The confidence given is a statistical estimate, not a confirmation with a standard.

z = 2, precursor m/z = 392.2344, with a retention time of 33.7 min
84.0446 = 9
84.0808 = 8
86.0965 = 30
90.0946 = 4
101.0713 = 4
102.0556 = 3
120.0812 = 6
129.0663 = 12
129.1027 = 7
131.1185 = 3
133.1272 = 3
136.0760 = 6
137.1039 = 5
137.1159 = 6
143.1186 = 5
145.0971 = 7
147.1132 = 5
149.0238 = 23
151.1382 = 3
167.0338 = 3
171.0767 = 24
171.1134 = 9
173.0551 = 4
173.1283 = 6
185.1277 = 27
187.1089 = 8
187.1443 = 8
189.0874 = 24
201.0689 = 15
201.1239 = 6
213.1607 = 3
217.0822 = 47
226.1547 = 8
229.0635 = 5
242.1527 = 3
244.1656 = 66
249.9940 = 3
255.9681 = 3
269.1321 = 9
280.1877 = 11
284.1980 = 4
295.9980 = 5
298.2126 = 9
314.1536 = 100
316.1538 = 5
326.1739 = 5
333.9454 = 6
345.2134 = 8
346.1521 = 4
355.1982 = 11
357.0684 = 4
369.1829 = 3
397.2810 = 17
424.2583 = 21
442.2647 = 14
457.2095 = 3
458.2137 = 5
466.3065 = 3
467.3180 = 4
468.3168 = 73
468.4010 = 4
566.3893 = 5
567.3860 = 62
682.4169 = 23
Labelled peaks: {"468.3168": "y4", "567.3860": "y5", "217.0822": "b2", "86.0965": "imm L/I", "185.1277": "y1", "189.0874": "a2", "682.4169": "y6", "397.2810": "y3", "298.2126": "y2", "316.1538": "b3", "284.1980": "y5^2+", "369.1829": "b4-H2O"}
Ranking: {"TDVAVLR(+10)": "very strong"}
Monoisotopic mass: 782.4526 Da
Precursor error: +2.1 ppm
Intensity explained: 39%
Bonds covered: 6 of 6
From protein: Angiomotin-like protein 1 (AMOTL1, Q8IY63)
Position in protein: 357-363
Species: Homo sapiens
Measured neutral mass: 782.454 Da
Stretches of unproven order: none

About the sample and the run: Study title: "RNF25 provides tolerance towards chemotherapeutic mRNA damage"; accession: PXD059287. The sample originates from Homo sapiens. Conditions of this sample: strain: HAP1; material: cells; dose: 5 µM; time: 4 hours; extract: diGly (ubiquitin remnant) peptide enrichment. Proteolysis was carried out with trypsin. The instrument in this experiment was Q Exactive Plus; ions were fragmented by HCD.